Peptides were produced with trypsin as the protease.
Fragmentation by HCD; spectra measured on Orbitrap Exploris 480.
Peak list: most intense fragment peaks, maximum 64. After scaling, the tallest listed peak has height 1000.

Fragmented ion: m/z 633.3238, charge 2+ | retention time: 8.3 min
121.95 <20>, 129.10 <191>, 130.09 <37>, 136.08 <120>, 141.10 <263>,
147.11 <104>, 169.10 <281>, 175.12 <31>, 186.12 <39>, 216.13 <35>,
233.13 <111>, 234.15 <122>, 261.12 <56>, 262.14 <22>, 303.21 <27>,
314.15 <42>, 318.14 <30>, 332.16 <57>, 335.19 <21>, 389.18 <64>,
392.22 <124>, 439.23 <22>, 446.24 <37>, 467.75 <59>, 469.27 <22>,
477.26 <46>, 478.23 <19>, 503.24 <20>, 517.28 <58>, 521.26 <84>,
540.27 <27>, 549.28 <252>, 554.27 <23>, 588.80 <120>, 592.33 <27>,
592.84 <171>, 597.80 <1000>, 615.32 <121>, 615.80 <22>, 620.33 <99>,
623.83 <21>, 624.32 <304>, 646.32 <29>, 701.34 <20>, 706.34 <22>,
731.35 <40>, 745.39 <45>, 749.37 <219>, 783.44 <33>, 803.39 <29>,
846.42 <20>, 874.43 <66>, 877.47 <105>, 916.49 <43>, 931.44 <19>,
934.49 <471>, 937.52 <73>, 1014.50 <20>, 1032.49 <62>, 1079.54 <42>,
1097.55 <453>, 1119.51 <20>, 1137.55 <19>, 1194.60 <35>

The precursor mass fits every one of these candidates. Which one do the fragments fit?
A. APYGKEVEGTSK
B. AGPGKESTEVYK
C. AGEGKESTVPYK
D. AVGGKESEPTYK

Which one? A, APYGKEVEGTSK. Series b and y, matched ions: 24 for A, 5 for B, 4 for C and 4 for D.

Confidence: 99%
Annotated peaks: 129.10 -> y1-H2O, 130.09 -> y1-NH3, 136.08 -> immonium Y, 141.10 -> a2, 147.11 -> y1, 169.10 -> b2, 186.12 -> int(GK), 216.13 -> y2-H2O, 233.13 -> int(PY-CO), 234.15 -> y2, 261.12 -> int(PY), 314.15 -> b3-H2O, 318.14 -> int(PYG), 332.16 -> b3, 335.19 -> y3, 389.18 -> b4, 392.22 -> y4, 439.23 -> y8++, 446.24 -> int(PYGK), 467.75 -> y9++, 503.24 -> y5-H2O, 517.28 -> b5, 521.26 -> y5, 540.27 -> y10-H2O++, 549.28 -> y10++, 588.80 -> y11-H2O++, 597.80 -> y11++, 620.33 -> y6, 624.32 -> p-H2O++, 646.32 -> b6, 731.35 -> y7-H2O, 745.39 -> b7, 749.37 -> y7, 874.43 -> b8, 877.47 -> y8, 916.49 -> y9-H2O, 931.44 -> b9, 934.49 -> y9, 1014.50 -> b10-H2O, 1032.49 -> b10, 1079.54 -> y10-H2O, 1097.55 -> y10, 1194.60 -> y11